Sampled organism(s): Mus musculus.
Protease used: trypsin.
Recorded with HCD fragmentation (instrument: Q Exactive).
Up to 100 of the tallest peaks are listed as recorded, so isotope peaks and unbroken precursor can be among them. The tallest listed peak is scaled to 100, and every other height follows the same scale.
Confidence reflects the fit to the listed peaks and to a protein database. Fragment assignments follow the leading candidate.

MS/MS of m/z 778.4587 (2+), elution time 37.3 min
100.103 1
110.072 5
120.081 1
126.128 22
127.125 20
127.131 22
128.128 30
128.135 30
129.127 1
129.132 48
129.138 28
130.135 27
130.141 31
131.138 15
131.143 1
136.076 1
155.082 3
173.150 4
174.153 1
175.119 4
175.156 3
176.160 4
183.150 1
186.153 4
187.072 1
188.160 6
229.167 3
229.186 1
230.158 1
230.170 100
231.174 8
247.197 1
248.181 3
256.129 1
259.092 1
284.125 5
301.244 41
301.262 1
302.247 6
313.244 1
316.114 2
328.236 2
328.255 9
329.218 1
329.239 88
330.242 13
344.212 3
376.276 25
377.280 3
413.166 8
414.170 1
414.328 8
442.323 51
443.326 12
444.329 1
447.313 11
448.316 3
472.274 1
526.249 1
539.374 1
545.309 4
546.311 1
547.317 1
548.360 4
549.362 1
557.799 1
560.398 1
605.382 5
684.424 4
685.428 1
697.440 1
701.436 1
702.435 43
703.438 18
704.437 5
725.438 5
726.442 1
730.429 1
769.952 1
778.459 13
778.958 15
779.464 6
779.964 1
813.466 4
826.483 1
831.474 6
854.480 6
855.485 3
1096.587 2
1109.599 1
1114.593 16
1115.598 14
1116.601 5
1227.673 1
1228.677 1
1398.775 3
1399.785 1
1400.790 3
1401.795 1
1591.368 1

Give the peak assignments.
ion	m/z
reporter	126.13
reporter	127.13
reporter	127.13
reporter	128.13
reporter	128.14
reporter	129.13
reporter	129.13
reporter	129.14
reporter	130.14
reporter	130.14
reporter	131.14
reporter	131.14
PG internal	155.08
GE internal	187.07
intact tag	230.17
intact tag+i	231.17
PGT internal	256.13
EE internal	259.09
PGE internal	284.13
a1	301.24
a1+i	302.25
GEE internal	316.11
b1	329.24
b1+i	330.24
y1	376.28
y1+i	377.28
PGEE internal	413.17
PGEE internal+i	414.17
a2	414.33
b2	442.32
b2+i	443.33
b2+2i	444.33
y2	447.31
y2+i	448.32
b3	539.37
y3	548.36
y3+i	549.36
y9^2	557.80
y4	605.38
y5-H2O	684.42
y5-H2O+i	685.43
a5	697.44
y5	702.44
y5+i	703.44
y5+2i	704.44
b5	725.44
b5+i	726.44
prec^2	778.46
prec^2+i	778.96
prec^2+2i	779.46
prec^2+3i	779.96
y6-H2O	813.47
a6	826.48
y6	831.47
b6	854.48
b6+i	855.49
y9-H2O	1096.59
b9	1109.60
y9	1114.59
y9+i	1115.60
y9+2i	1116.60
y10	1227.67
y10+i	1228.68

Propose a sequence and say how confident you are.
1. (tmt)-VLPGEEPGTAK(tmt) (prob. 99%)

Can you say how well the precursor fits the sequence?
The expected m/z is 778.4584, making the error +0.3 ppm.

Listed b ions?
b1, b2, b3, b5, b6 and b9.